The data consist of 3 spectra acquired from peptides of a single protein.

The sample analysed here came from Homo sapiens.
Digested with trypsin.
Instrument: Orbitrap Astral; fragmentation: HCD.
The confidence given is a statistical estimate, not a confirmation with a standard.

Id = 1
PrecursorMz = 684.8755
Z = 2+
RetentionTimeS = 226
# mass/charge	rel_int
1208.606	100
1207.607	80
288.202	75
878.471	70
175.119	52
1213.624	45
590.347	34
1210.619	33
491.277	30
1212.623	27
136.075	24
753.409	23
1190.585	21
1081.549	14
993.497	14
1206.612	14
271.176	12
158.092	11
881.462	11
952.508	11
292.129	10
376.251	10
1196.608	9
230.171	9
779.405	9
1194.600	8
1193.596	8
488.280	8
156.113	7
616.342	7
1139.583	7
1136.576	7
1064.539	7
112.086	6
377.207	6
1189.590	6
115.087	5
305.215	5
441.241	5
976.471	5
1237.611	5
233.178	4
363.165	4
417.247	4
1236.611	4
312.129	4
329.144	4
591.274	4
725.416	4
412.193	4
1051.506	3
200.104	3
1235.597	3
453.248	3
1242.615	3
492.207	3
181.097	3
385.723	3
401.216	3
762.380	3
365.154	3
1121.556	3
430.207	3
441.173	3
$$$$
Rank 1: (+304.21)-ADVYQAELR (firm)
Marked peaks:
175.12  y1
288.20  y2
417.25  y3
488.28  y4
616.34  y5
779.41  y6
878.47  y7
993.50  y8
376.25  b1
491.28  b2
590.35  b3
753.41  b4
881.46  b5
952.51  b6
1081.55  b7
158.09  y1-NH3
271.18  y2-NH3
762.38  y6-NH3
976.47  y8-NH3
725.42  a4
200.10  int(QA)
292.13  int(YQ)
329.14  int(QAE)
363.17  int(YQA)
492.21  int(YQAE)
112.09  immonium R-NH3
136.08  immonium Y
305.22  cleaved tag

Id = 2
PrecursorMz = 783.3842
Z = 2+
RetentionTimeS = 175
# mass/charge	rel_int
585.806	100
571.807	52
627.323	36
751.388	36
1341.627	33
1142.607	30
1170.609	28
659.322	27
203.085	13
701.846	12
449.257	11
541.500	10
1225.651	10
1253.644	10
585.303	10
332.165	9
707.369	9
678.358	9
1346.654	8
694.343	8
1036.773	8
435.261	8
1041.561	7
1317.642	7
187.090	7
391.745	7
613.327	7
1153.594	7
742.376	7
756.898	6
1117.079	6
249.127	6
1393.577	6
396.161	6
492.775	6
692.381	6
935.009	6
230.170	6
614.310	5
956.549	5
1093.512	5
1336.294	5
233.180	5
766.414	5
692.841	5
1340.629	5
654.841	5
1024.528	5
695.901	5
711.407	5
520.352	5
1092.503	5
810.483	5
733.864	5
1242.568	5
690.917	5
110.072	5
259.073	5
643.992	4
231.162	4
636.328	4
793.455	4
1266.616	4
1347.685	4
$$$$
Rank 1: (+304.21)-RSYVSSGEM(+15.99)MV (firm)
Marked peaks:
249.13  y2
396.16  y3
711.41  b3
810.48  b4
449.26  b5(2+)
492.78  b6(2+)
1041.56  b7
1170.61  b8
585.81  b8(2+)
1317.64  b9
659.32  b9(2+)
332.17  y3-CH4SO
793.46  b4-NH3
1024.53  b7-NH3
1153.59  b8-NH3
1253.64  b9-CH4SO
520.35  a2
1142.61  a8
751.39  parent-CH4SO(2+)

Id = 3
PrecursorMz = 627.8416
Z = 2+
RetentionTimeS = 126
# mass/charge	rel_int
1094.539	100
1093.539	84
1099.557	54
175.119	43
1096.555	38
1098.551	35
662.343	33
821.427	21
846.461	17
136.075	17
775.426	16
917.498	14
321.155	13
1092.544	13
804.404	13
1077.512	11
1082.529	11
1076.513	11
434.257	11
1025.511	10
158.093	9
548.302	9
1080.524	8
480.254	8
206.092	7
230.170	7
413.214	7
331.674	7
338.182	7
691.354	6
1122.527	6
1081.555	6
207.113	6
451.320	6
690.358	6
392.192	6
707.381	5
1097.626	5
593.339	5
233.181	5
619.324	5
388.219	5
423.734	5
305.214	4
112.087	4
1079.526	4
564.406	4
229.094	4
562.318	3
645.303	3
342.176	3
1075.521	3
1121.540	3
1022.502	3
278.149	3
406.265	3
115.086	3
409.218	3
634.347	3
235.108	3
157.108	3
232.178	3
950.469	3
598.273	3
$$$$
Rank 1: (+304.21)-ENNLAAYR (firm)
Marked peaks:
175.12  y1
338.18  y2
409.22  y3
480.25  y4
593.34  y5
707.38  y6
821.43  y7
434.26  b1
548.30  b2
662.34  b3
775.43  b4
846.46  b5
917.50  b6
157.11  y1-H2O
158.09  y1-NH3
321.16  y2-NH3
392.19  y3-NH3
690.36  y6-NH3
804.40  y7-NH3
406.27  a1
634.35  a3
619.32  parent-NH3(2+)
342.18  int(NNL)
413.21  int(NNLA)
112.09  immonium R-NH3
136.08  immonium Y
305.21  cleaved tag

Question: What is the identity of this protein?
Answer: Glial fibrillary acidic protein (GFAP, P14136).

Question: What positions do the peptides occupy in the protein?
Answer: RSYVSSGEMMV (12-22), ADVYQAELR (113-121), ENNLAAYR (166-173).

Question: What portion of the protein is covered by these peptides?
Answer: Coverage = 28/432 residues = 6%.